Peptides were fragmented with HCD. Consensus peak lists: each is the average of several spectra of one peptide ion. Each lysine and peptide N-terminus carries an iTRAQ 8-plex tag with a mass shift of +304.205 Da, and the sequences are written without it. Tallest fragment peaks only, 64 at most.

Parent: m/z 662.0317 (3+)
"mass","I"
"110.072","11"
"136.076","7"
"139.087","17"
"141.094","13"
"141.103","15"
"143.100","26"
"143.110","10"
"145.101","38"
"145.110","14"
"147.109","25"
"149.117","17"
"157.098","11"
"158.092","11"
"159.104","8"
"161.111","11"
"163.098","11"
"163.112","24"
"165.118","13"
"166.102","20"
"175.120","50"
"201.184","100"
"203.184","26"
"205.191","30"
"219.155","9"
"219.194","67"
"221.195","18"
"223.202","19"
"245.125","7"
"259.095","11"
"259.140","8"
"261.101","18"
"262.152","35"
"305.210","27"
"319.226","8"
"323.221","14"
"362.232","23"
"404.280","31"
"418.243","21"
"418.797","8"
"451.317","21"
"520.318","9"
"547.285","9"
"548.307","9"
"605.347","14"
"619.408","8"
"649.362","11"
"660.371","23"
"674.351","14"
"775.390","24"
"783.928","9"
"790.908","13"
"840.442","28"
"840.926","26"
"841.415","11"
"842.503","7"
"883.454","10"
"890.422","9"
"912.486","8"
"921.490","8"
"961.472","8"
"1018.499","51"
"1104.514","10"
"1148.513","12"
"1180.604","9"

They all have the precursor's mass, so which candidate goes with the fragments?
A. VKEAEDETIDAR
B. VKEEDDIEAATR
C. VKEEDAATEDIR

VKEEDDIEAATR, choice B. Matching the b and y ions to the spectrum gives 5 for A, 12 for B and 8 for C.

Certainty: near certain
Explained peaks: 175.120 -> y1, 418.243 -> y4, 547.285 -> y5, 660.371 -> y6, 775.390 -> y7, 890.422 -> y8, 1148.513 -> y10, 790.908 -> y11 2+, 404.280 -> b1, 418.797 -> b2 2+, 605.347 -> b5 2+, 783.928 -> b8 2+, 158.092 -> y1-NH3, 259.140 -> y2-NH3, 305.210 -> cleaved tag